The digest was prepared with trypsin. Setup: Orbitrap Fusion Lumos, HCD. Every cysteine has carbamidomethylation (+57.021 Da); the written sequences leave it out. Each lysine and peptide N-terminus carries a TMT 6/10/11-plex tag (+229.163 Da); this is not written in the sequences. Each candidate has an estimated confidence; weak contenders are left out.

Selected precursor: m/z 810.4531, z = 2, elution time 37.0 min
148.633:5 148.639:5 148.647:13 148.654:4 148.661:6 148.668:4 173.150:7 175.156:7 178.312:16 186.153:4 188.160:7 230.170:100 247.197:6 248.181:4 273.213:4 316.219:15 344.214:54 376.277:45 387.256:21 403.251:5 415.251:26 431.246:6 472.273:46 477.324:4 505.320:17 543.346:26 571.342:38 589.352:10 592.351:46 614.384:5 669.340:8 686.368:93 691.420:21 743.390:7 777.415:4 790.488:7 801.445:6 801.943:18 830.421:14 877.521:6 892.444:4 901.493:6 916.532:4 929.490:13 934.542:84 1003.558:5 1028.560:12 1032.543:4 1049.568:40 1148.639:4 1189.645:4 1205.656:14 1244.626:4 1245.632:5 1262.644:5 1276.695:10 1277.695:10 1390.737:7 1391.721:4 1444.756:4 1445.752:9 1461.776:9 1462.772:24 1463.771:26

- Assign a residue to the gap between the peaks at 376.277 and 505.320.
  The peaks are 129.043 apart, matching glutamate (E) with residue mass 129.043.

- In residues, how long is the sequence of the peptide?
  Its length is 12 residues.

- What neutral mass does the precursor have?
  1618.892 Da; that is (m/z − 1.00728) times 2.

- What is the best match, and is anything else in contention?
  NAGVN(deam)GSVVSEK
Est. probability: 99%

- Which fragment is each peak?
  {"376.277": "y1+", "505.320": "y2+", "592.351": "y3+", "691.420": "y4+", "790.488": "y5+", "877.521": "y6+", "934.542": "y7+", "1049.568": "y8+", "1148.639": "y9+", "1205.656": "y10+", "1276.695": "y11+", "344.214": "b1+", "415.251": "b2+", "472.273": "b3+", "571.342": "b4+", "686.368": "b5+", "743.390": "b6+", "830.421": "b7+", "929.490": "b8+", "1028.560": "b9+", "1244.626": "b11+", "916.532": "y7-H2O+", "1032.543": "y8-NH3+", "669.340": "b5-NH3+", "316.219": "a1+", "387.256": "a2+", "543.346": "a4+", "901.493": "a8+", "801.445": "prec-H2O++", "801.943": "prec-NH3++", "230.170": "tag ion", "1245.632": "b11+ isotope", "1277.695": "y11+ isotope"}

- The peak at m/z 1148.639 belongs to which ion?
  Ion: y9+. m/z: 1148.639. Corresponds to the last 9 residues (VNGSVVSEK), charge 1+.

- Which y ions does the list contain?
  y1, y2, y3, y4, y5, y6, y7, y8, y9, y10 and y11.

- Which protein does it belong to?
  Chaperonin 60 subunit beta 1, chloroplastic (CPN60B1, P21240), residues 513 to 524; the same sequence is also encoded elsewhere (other genes: 8).

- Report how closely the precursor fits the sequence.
  The calculated m/z equals 810.4539; accordingly, the error equals -1.0 ppm.